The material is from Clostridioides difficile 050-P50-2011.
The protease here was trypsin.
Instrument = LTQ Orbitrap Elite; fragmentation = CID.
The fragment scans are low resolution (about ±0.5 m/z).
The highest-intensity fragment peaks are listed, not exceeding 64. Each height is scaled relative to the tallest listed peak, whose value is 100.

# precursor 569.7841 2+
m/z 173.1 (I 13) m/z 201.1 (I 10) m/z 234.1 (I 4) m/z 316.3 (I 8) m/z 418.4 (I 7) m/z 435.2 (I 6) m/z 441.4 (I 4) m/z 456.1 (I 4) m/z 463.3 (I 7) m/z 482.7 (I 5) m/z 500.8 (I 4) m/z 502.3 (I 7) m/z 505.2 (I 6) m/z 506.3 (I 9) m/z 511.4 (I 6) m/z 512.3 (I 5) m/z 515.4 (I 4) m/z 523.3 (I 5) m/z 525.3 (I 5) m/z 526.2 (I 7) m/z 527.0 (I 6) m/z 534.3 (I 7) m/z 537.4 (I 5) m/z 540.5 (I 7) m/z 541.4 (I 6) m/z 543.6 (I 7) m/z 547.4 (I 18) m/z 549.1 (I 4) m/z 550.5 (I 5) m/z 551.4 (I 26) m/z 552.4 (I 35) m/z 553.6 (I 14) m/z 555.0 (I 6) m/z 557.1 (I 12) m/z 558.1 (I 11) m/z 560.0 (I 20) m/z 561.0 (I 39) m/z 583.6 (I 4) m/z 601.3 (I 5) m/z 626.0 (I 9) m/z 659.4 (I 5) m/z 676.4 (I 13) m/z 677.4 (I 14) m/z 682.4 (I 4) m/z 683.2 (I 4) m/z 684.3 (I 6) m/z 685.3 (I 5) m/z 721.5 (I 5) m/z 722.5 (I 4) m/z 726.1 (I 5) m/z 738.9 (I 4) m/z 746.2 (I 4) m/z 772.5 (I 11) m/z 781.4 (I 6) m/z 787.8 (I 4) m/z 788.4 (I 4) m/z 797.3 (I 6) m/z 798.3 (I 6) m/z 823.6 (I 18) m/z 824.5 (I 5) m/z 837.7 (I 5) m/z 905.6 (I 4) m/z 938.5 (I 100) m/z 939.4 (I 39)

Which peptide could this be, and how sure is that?
SIDFEEALSK
Certainty: firm

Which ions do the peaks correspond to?
418.4 y4, 547.4 y5 +E, 676.4 y6 +E, 823.6 y7 +F, 938.5 y8 +D, 201.1 b2 +SI, 316.3 b3 +D, 463.3 b4 +F, 721.5 b6 +EE, 905.6 b8 +AL, 659.4 y6-NH3, 173.1 a2, 435.2 a4, 561.0 precursor-H2O^2, 824.5 y7 13C, 939.4 y8 13C

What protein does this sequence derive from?
Phosphoglucomutase (KRQ00_003053, A0A9P4DAI1), residues 189 to 198 (not unique: other genes encoding it, 2).

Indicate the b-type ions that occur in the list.
b2, b3, b4, b6 and b8.

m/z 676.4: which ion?
m/z 676.4 is labelled y6, which refers to the last 6 residues (EEALSK), charge 1+.